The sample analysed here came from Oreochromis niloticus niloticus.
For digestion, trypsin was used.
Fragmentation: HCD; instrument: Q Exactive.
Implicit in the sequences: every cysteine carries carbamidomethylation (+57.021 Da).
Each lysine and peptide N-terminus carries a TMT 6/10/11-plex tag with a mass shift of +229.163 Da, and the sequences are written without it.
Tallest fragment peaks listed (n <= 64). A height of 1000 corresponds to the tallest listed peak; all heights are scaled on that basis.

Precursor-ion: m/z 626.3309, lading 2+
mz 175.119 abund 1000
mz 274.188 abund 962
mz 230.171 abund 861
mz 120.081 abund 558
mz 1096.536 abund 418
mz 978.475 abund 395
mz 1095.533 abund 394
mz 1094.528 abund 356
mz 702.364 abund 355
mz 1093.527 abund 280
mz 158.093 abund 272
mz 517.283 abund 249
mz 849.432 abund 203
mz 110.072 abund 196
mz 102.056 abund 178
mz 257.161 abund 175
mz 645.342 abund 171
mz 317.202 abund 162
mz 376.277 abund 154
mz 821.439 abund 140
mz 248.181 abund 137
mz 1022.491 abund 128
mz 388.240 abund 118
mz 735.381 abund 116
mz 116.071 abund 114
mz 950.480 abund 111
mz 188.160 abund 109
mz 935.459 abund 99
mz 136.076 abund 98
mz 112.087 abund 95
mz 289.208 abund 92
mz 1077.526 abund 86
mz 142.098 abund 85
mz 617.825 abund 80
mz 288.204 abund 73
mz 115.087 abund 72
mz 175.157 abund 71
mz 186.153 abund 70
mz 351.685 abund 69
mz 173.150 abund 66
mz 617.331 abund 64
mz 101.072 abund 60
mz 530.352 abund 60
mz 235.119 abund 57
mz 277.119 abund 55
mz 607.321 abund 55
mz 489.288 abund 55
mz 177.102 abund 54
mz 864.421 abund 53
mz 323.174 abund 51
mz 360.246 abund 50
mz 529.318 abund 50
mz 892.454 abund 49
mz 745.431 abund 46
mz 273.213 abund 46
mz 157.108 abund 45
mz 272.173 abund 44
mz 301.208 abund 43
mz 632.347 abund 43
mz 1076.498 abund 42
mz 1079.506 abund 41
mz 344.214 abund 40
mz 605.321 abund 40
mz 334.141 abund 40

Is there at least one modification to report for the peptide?
Yes, the peptide carries deamidation on Q7.

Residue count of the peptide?
9 residues.

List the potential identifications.
SAEQGFQ(deam)VR (99%)

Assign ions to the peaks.
y(1) = 175.119, y(2) = 274.188, y(5) = 607.321, y(6) = 735.381, y(7) = 864.421, y(8) = 935.459, b(1) = 317.202, b(2) = 388.240, b(3) = 517.283, b(4) = 645.342, b(5) = 702.364, b(6) = 849.432, b(7) = 978.475, y(1)-H2O = 157.108, y(1)-NH3 = 158.093, y(2)-NH3 = 257.161, a(1) = 289.208, a(2) = 360.246, a(3) = 489.288, a(6) = 821.439, a(7) = 950.480, precursor-H2O++ = 617.331, FQ(deam) internal = 277.119, GFQ(deam) internal = 334.141, imm. Q = 101.072, imm. E = 102.056, imm. R-NH3 = 112.087, imm. F = 120.081, tag ion = 230.171

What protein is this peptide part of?
Desmoglein-2 (LOC102081358, I3JTH4), residues 1040 to 1048.

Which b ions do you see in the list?
b1, b2, b3, b4, b5, b6 and b7.

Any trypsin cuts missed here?
No missed cleavages.

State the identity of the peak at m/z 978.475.
m/z 978.475 represents b(7), namely the first 7 residues (SAEQGFQ), charge 1+.